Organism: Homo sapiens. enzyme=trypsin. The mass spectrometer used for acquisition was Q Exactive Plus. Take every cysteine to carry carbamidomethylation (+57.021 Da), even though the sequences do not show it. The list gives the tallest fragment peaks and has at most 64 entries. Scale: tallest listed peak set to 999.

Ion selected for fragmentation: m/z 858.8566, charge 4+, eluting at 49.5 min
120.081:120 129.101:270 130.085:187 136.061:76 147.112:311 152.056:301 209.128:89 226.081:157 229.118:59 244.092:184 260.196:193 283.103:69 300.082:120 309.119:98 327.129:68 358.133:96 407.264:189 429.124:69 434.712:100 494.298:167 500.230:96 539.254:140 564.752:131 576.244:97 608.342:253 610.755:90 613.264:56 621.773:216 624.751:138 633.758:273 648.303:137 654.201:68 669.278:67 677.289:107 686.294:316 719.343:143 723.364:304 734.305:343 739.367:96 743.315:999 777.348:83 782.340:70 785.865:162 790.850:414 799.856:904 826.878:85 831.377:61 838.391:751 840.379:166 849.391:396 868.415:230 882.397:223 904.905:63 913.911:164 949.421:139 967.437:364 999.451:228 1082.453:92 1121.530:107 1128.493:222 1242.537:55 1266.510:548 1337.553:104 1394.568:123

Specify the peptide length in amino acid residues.
Residues: 30.

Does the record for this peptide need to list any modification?
Yes; phosphorylation on S21.

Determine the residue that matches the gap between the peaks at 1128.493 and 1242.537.
Here the gap is 114.044, a match for asparagine (N) with its residue mass of 114.043.

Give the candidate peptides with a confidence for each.
SKEGHSLEMENENLVENGADS(+79.97)DEDDNSFLK, probability 0.99

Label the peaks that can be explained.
{"147.112": "y1", "260.196": "y2", "407.264": "y3", "494.298": "y4", "608.342": "y5", "723.364": "y6", "838.391": "y7", "967.437": "y8", "1082.453": "y9", "539.254": "b5", "739.367": "b7", "868.415": "b8", "434.712": "b8^2", "999.451": "b9", "500.230": "b9^2", "1128.493": "b10", "564.752": "b10^2", "1242.537": "b11", "621.773": "b11^2", "686.294": "b12^2", "743.315": "b13^2", "799.856": "b14^2", "849.391": "b15^2", "913.911": "b16^2", "129.101": "y1-H2O", "130.085": "y1-NH3", "949.421": "y8-H2O", "576.244": "y10-H3PO4^2", "1266.510": "y11-H3PO4", "633.758": "y11-H3PO4^2", "1337.553": "y12-H3PO4", "669.278": "y12-H3PO4^2", "1394.568": "y13-H3PO4", "613.264": "b11-NH3^2", "677.289": "b12-H2O^2", "734.305": "b13-H2O^2", "790.850": "b14-H2O^2", "840.379": "b15-H2O^2", "904.905": "b16-H2O^2", "226.081": "int(EN-H2O)", "229.118": "int(VE)", "244.092": "int(EN)", "358.133": "int(NEN)", "120.081": "Imm-F"}

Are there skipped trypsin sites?
1, namely after K2.